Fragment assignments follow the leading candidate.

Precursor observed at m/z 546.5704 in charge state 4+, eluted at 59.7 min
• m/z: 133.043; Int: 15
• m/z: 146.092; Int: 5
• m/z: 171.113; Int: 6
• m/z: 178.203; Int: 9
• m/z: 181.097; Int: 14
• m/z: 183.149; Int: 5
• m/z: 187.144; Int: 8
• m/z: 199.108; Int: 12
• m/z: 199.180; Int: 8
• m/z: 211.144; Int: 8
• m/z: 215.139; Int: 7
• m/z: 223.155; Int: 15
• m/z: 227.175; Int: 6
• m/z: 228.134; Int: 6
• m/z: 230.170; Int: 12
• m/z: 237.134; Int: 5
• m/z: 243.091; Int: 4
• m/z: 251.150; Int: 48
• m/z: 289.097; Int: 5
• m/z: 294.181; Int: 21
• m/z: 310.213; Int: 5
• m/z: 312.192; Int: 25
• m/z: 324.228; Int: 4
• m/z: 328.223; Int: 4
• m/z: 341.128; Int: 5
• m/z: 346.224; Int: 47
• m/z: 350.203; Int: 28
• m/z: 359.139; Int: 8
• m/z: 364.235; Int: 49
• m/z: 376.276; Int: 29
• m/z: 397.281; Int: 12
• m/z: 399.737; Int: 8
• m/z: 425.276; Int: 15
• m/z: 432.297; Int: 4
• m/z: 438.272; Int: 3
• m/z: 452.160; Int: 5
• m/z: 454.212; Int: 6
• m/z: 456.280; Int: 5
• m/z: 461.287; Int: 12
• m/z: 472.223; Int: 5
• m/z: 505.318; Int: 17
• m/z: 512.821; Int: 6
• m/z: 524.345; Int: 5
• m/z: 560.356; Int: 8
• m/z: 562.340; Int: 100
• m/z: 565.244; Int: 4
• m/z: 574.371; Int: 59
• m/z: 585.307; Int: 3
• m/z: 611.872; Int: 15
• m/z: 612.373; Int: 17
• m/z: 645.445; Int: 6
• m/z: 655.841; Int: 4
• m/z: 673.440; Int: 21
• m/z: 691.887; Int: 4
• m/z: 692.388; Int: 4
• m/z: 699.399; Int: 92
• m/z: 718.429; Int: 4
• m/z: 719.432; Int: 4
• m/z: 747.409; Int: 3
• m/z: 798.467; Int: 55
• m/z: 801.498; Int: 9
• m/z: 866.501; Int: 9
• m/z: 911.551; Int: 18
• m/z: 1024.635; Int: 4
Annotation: {"y1": 376.28, "y2": 505.32, "y3": 562.34, "y4": 699.40, "y4++": 350.20, "y5": 798.47, "y5++": 399.74, "y6": 911.55, "y6++": 456.28, "y7": 1024.64, "y7++": 512.82, "y9++": 611.87, "y10++": 691.89, "b2": 251.15, "b3": 364.24, "b4": 461.29, "b5": 574.37, "b6": 673.44, "b7": 801.50, "y11-NH3++": 747.41, "b3-H2O": 346.22, "a2": 223.16, "a6": 645.45, "internal PT-CO": 171.11, "internal PT-H2O": 181.10, "internal LP-CO": 183.15, "internal TL-CO": 187.14, "internal PT": 199.11, "internal LL-CO": 199.18, "internal LP": 211.14, "internal TL": 215.14, "internal LL": 227.18, "internal VQ": 228.13, "internal VH": 237.13, "internal QC[Carbamidomethyl]": 289.10, "internal PTL-H2O": 294.18, "internal PLV": 310.21, "internal PTL": 312.19, "internal LLP": 324.23, "internal TLI": 328.22, "internal C[Carbamidomethyl]PT-H2O": 341.13, "internal C[Carbamidomethyl]PT": 359.14, "internal PTLI": 425.28, "internal PLVQ": 438.27, "internal C[Carbamidomethyl]PTL": 472.22, "internal PTLIV": 524.35, "imm C(cam)": 133.04, "tag ion": 230.17, "y9++ iso1": 612.37, "y10++ iso1": 692.39}
Best match: HLLPLVQC[Carbamidomethyl]PTLIVHGEK[TMT6plex]
Confidence: 0.99
Also possible: none close
Modifications: carbamidomethylation on C8 and a TMT 6/10/11-plex tag on K17
Formula: C97[13C]4H168N25[15N]O25S
Theoretical neutral mass: 2182.2499 Da
Precursor error: +1.2 ppm
Share of listed intensity explained: 92%
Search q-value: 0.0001
Protein's organism: Mus musculus
Measured neutral mass: 2182.252 Da
Order not fixed by the main ion series: H1-L2, P9-T10

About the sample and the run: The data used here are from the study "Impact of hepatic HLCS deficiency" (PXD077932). Derived from Mus musculus. The sample: run type: fraction series; material: liver; genotype: Hlcs floxed; time: 24 h fasted; tmt mix: eGFP-injected control and iCre-injected Hlcs liver knockout; fraction: 8. Proteins were proteolysed with trypsin. Setup: Orbitrap Fusion Lumos, HCD.